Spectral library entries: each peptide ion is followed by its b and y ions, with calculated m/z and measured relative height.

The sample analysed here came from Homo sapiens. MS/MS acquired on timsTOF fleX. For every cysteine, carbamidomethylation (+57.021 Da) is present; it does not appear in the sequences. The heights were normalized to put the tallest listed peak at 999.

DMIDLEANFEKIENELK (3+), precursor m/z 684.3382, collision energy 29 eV
247.075(542) = b2
475.186(571) = b4
632.333(714) = y10^2+
667.851(704) = y11^2+
717.312(352) = b6
732.372(552) = y12^2+
745.409(685) = y6
788.914(552) = y13^2+
846.428(676) = y14^2+
902.970(999) = y15^2+
968.490(314) = y16^2+
1002.547(95) = y8

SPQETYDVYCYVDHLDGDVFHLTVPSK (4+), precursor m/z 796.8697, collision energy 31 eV
331.198(285) = y3
442.193(275) = b4
514.300(714) = y9^2+
531.314(489) = y5
543.241(714) = b5
600.325(683) = y11^2+
644.398(510) = y6
657.838(581) = y12^2+
714.380(734) = y13^2+
781.457(999) = y7
782.910(510) = y14^2+
840.423(714) = y15^2+
879.359(489) = b14^2+
928.525(133) = y8
1079.439(785) = b18^2+
1083.463(520) = b9
1133.036(387) = y19^2+
1243.494(275) = b10

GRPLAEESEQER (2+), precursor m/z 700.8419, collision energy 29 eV
432.220(999) = y3
648.295(689) = y5
777.337(390) = y6
906.380(678) = y7
1090.501(597) = y9
1187.554(459) = y10
1226.565(448) = b11

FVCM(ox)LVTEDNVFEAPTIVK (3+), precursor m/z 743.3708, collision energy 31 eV
460.313(257) = y4
554.210(431) = b4
557.366(293) = y5
628.403(736) = y6
667.294(197) = b5
731.875(473) = y13^2+
757.445(574) = y7
766.363(999) = b6
867.410(335) = b7
904.514(801) = y8
1003.582(287) = y9
1111.480(299) = b9
1117.625(132) = y10
1225.523(245) = b10
1232.652(221) = y11
1324.591(227) = b11
1471.660(60) = b12

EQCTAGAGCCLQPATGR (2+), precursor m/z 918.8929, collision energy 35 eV
333.188(679) = y3
404.225(448) = y4
418.139(640) = b3
501.278(756) = y5
590.224(461) = b5
629.337(743) = y6
647.245(999) = b6
718.282(692) = b7
775.304(307) = b8
902.451(628) = y8
1062.482(295) = y9
1119.503(115) = y10
1208.449(551) = b11
1247.562(525) = y12
1336.508(551) = b12

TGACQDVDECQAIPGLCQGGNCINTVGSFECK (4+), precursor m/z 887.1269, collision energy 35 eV
518.203(594) = b5
583.254(324) = y4
633.230(198) = b6
727.308(468) = y6
732.298(369) = b7
743.327(531) = y13^2+
771.837(657) = y14^2+
826.376(684) = y7
835.867(531) = y15^2+
847.325(90) = b8
915.882(549) = y16^2+
927.424(378) = y8
976.368(603) = b9
1041.467(513) = y9
1049.461(999) = y19^2+
1136.398(414) = b10
1154.551(495) = y10
1335.494(324) = b12
1448.578(324) = b13

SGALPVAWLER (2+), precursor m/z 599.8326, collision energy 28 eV
216.098(237) = b3
329.182(218) = b4
417.246(138) = y3
426.235(243) = b5
525.303(157) = b6
596.340(135) = b7
603.325(135) = y4
674.362(192) = y5
773.430(163) = y6
870.483(999) = y7
983.567(227) = y8

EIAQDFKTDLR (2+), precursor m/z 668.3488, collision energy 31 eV
288.203(599) = y2
504.278(999) = y4
557.257(183) = b5
632.373(425) = y5
704.325(391) = b6
779.441(849) = y6
832.420(441) = b7
894.468(416) = y7
933.468(233) = b8
1022.527(175) = y8
1048.495(183) = b9
1093.564(333) = y9

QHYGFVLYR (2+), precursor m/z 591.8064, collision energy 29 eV
266.125(542) = b2
429.188(850) = b3
451.266(999) = y3
550.335(436) = y4
697.403(670) = y5
754.425(266) = y6
917.488(553) = y7

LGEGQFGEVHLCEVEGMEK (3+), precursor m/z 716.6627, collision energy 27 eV
300.155(606) = b3
527.751(378) = b10^2+
593.260(275) = y5
616.276(669) = y10^2+
632.304(228) = b6
758.842(999) = y13^2+
818.368(330) = b8
832.376(637) = y14^2+
924.916(472) = y16^2+
981.402(464) = y8
989.438(496) = y17^2+
1017.948(362) = y18^2+
1330.613(244) = y11
1663.745(71) = y14

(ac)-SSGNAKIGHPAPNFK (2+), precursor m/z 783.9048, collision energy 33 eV
388.146(688) = b4
505.277(143) = y4
673.367(739) = y6
700.362(779) = b7
757.384(506) = b8
867.447(545) = y8
894.443(999) = b9
980.531(921) = y9
1062.533(558) = b11

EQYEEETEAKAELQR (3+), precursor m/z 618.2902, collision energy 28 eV
258.108(183) = b2
523.285(47) = y9^2+
545.304(220) = y4
587.807(272) = y10^2+
616.341(253) = y5
652.328(506) = y11^2+
716.849(999) = y12^2+
744.436(314) = y6
798.381(886) = y13^2+
815.473(47) = y7
944.516(89) = y8
1174.606(206) = y10
1303.649(183) = y11

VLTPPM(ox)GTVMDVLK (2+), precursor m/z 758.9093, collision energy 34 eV
314.207(507) = b3
474.292(999) = y4
605.333(739) = y5
862.470(739) = y8
1106.558(709) = y10
1203.611(608) = y11
1257.622(449) = b12
1304.659(333) = y12